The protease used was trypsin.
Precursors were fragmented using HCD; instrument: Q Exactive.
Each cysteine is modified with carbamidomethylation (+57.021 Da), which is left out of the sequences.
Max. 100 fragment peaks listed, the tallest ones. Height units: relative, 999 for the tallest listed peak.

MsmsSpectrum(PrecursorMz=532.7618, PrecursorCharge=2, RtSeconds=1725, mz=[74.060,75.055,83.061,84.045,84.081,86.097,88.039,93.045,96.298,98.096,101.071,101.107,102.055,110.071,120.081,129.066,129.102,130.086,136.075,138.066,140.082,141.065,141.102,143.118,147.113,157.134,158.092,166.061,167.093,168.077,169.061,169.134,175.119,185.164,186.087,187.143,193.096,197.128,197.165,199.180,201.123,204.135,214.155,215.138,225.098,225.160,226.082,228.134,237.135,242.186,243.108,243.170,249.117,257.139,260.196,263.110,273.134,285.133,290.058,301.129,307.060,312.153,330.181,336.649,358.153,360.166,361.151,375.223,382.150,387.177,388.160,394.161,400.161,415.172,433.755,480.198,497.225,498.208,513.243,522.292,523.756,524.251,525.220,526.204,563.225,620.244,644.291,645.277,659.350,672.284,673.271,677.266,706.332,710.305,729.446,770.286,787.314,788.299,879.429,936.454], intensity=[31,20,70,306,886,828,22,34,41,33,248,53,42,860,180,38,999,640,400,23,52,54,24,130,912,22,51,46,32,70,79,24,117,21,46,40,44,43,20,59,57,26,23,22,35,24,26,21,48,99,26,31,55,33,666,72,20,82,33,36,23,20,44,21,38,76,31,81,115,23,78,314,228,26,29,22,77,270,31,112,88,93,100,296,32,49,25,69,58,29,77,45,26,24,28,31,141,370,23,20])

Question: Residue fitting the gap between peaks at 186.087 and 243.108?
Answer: A residue mass of 57.021, that of glycine (G), matches the observed gap of 57.021.

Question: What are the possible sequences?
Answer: QGGYHFDLK (very strong)

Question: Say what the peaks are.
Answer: y1 at 147.11, y2 at 260.20, y3 at 375.22, y4 at 522.29, y5 at 659.35, y5++ at 330.18, y7 at 879.43, y8 at 936.45, b2 at 186.09, b3 at 243.11, y1-H2O at 129.10, y1-NH3 at 130.09, y2-H2O at 242.19, y2-NH3 at 243.17, b2-H2O at 168.08, b2-NH3 at 169.06, b3-H2O at 225.10, b3-NH3 at 226.08, b4-H2O at 388.16, b5-H2O at 525.22, b5-NH3 at 526.20, b5-H2O++ at 263.11, b6-H2O at 672.28, b6-NH3 at 673.27, b6-H2O++ at 336.65, b7-H2O at 787.31, b7-NH3 at 788.30, b7-H2O++ at 394.16, a1 at 101.07, a2 at 158.09, precursor-H2O++ at 523.76, precursor-NH3++ at 524.25, HF-CO internal at 257.14, YH-CO internal at 273.13, HF internal at 285.13, YH internal at 301.13, HFD internal at 400.16, GGYH internal at 415.17, HFDL internal at 513.24, YHFD internal at 563.23, imm(Q-NH3) at 84.05, imm(K-NH3) at 84.08, imm(L/I) at 86.10, imm(D) at 88.04, imm(K) at 101.11, imm(H) at 110.07, imm(F) at 120.08, imm(Y) at 136.08

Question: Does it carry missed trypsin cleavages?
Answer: Missed cleavages: none.

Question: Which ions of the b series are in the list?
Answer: b2 and b3.

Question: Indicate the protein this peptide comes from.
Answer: Iron-sulfur cluster assembly protein CyaY (cyaY, Q8XAP0), residues 66 to 74.